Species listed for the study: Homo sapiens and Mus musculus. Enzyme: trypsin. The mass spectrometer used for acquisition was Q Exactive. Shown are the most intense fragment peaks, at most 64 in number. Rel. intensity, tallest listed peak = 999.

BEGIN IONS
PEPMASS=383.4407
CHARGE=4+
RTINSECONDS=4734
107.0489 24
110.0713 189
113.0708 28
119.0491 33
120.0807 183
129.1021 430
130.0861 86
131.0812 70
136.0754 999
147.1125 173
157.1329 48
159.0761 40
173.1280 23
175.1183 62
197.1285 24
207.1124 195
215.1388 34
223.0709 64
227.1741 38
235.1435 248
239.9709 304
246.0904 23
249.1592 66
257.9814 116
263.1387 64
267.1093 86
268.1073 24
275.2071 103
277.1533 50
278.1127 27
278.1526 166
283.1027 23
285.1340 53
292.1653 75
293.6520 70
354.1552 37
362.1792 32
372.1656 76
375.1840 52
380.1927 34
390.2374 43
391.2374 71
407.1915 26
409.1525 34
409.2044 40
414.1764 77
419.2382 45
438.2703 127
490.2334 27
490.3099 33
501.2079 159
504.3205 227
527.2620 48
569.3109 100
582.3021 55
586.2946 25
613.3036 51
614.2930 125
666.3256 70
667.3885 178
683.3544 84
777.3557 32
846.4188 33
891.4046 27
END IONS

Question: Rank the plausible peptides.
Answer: {"ASFHELYNMYKK": 0.99}

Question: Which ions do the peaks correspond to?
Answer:
110.0713 imm. H
120.0807 imm. F
129.1021 y1-H2O
130.0861 y1-NH3
131.0812 a2
136.0754 imm. Y
147.1125 y1
159.0761 b2
246.0904 int NM
249.1592 int LY-CO
267.1093 int HE
275.2071 y2
277.1533 int LY
278.1127 int YN
278.1526 a3
285.1340 int FH
292.1653 int YK
354.1552 int SFH-H2O
362.1792 int HEL-H2O
372.1656 int SFH
380.1927 int HEL
409.1525 int YNM
409.2044 y9 3+
414.1764 int FHE
438.2703 y3
501.2079 int SFHE
527.2620 int FHEL
569.3109 y4
613.3036 y9 2+
666.3256 y5-NH3
683.3544 y5
846.4188 y6

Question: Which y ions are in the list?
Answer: y1, y2, y3, y4, y5, y6 and y9.

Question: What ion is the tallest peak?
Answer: m/z 136.0754 is labelled imm. Y, which refers to the immonium ion of tyrosine.

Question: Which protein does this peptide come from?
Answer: Unconventional myosin-VI (MYO6, Q9UM54, Homo sapiens), residues 709 to 720; number of other genes with the same peptide: 1.